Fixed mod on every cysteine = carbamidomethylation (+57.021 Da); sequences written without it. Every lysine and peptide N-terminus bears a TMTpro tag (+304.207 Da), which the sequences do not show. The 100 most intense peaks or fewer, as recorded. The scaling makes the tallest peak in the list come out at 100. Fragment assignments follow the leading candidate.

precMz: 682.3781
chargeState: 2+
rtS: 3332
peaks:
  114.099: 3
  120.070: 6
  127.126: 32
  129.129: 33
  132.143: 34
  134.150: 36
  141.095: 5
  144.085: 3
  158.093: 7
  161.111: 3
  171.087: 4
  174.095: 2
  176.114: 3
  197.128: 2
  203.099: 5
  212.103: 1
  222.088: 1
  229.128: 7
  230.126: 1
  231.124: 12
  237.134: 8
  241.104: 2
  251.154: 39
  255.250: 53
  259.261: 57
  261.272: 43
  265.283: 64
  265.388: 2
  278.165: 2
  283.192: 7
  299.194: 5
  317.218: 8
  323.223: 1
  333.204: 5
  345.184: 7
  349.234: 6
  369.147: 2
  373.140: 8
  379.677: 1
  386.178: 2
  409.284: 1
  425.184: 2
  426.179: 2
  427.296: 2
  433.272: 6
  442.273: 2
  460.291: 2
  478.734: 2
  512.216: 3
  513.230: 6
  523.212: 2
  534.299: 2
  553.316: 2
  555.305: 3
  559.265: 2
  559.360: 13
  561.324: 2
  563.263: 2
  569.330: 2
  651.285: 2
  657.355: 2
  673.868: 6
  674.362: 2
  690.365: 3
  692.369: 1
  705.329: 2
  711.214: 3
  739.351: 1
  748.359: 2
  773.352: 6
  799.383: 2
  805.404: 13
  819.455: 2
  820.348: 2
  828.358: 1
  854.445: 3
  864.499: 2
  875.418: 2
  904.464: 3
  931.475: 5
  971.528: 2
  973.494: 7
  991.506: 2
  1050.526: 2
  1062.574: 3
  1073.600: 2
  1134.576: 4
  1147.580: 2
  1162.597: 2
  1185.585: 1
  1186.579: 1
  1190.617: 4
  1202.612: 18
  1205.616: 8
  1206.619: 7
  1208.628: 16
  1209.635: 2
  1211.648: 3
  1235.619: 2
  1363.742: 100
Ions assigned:
| m/z | ion |
|---|---|
| 127.126 | reporter ion |
| 129.129 | reporter ion |
| 132.143 | reporter ion |
| 134.150 | reporter ion |
| 158.093 | y1-17 |
| 433.272 | b1 |
| 442.273 | y4-18 |
| 460.291 | y4 |
| 559.360 | y5 |
| 561.324 | b2 |
| 657.355 | y6-17 |
| 673.868 | prec-17(2+) |
| 690.365 | b3 |
| 805.404 | b4 |
| 904.464 | b5 |
| 931.475 | y8 |
| 973.494 | b6-18 |
| 991.506 | b6 |
| 1363.742 | prec |
Rank 1: QQEDVSVVR (90%)
Mods: only the fixed ones
Elemental formula: C51[13C]7H99N15[15N]2O20
Monoisotopic mass: 1362.7428 Da
Precursor mass error: -0.8 ppm
Share of listed intensity explained: 37%
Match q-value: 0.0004
Observed mass: 1362.742 Da

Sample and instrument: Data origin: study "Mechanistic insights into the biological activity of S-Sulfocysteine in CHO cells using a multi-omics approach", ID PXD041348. Origin (species): Cricetulus griseus. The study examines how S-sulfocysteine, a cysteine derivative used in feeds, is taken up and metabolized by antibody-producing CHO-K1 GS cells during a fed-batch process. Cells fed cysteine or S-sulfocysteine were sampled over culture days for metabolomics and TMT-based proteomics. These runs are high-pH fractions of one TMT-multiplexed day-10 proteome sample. Enzyme used for proteolysis: trypsin. Instrument | timsTOF Pro.